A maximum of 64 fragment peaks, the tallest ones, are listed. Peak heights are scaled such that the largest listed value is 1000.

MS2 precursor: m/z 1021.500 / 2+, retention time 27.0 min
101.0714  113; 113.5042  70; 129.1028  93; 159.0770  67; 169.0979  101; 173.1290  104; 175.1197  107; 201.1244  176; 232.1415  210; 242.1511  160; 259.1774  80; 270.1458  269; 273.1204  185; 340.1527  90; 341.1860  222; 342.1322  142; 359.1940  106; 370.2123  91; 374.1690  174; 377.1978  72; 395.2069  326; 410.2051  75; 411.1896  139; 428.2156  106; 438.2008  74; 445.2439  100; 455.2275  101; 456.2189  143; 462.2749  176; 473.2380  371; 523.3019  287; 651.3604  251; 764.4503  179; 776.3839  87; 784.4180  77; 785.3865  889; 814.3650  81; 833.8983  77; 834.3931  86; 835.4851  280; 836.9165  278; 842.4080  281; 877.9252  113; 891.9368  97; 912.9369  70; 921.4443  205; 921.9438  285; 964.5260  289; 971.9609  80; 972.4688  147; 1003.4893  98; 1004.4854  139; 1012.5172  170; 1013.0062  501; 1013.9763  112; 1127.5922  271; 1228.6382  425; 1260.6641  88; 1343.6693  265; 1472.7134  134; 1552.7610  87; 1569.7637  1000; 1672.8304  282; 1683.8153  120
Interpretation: VTSANPEDTYEALQKYGR, 0.99
Modifications: none; Chemical formula: C88H136N24O32; Calculated monoisotopic mass: 2040.9752 Da; Matched intensity: 74%; Bond coverage: 17 of 17; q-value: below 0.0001; Protein: Chaperone protein ClpB (clpB, Q72AW6); Protein positions: 154-171; Organism: Nitratidesulfovibrio vulgaris; Residues the ladder does not order: none
Peak labels: {"y13": 1569.7637, "y13^2": 785.3865, "y10": 1228.6382, "b5": 473.2380, "y3": 395.2069, "y8": 964.5260, "y4": 523.3019, "y16^2 iso1": 921.9438, "y14^2": 842.4080, "y7": 835.4851, "y9": 1127.5922, "b3-H2O": 270.1458, "y11": 1343.6693, "y5": 651.3604, "b4-H2O": 341.1860, "y2": 232.1415, "y16^2": 921.4443, "int(SAN)": 273.1204, "y6": 764.4503, "b2": 201.1244, "int(TSAN)": 374.1690, "int(LQ)": 242.1511, "y17^2 iso1": 972.4688, "int(PED)": 342.1322, "y12": 1472.7134, "y14": 1683.8153, "imm Q": 101.0714, "y15^2": 877.9252, "y1": 175.1197, "b4": 359.1940, "a2": 173.1290, "b5-H2O": 455.2275, "a5": 445.2439, "y13-H2O^2": 776.3839, "y14-NH3^2 iso1": 834.3931, "b8": 814.3650, "y17^2": 971.9609, "y14-NH3^2": 833.8983, "y3-H2O": 377.1978, "y16-NH3^2": 912.9369, "int(SA)": 159.0770}

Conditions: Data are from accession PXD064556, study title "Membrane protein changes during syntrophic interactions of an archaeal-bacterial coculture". Organisms in this study: Nitratidesulfovibrio vulgaris str. Hildenborough and Methanococcus maripaludis S2. Conditions of this sample: material: whole cells; medium: CCMA medium, anaerobic, 37 °C; time: stationary phase. Protease used: trypsin. Measured on Orbitrap Exploris 480 (HCD).